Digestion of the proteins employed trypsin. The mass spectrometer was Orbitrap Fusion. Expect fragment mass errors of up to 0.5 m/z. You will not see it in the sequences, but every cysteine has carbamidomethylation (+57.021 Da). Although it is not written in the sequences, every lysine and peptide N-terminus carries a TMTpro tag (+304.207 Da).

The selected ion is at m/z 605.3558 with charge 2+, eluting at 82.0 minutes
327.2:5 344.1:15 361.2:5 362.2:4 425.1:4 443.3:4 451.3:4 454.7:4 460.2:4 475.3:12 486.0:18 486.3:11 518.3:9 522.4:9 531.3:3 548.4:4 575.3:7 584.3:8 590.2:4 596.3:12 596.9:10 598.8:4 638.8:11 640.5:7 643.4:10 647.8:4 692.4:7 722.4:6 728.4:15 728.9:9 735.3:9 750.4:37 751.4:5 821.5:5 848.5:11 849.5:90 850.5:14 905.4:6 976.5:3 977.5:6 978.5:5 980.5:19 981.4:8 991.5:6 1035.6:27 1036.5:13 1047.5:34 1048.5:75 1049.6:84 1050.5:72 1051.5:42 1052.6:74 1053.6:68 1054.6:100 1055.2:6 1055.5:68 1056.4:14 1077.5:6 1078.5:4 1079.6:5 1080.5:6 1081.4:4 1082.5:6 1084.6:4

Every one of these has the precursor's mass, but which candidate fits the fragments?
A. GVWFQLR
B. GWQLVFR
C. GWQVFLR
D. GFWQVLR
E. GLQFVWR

E. Ion matches (b and y): 5 for A, 5 for B, 5 for C, 4 for D and 10 for E.

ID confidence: probable, 95%
Peak assignments: 361.2 = y2+ | 460.2 = y3+ | 735.3 = y5+ | 848.5 = y6+ | 362.2 = b1+ | 475.3 = b2+ | 750.4 = b4+ | 849.5 = b5+ | 1035.6 = b6+ | 344.1 = y2-NH3+ | 443.3 = y3-NH3+ | 575.3 = a3+ | 722.4 = a4+ | 821.5 = a5+ | 596.3 = precursor-H2O++ | 751.4 = b4+ iso1 | 850.5 = b5+ iso1 | 1036.5 = b6+ iso1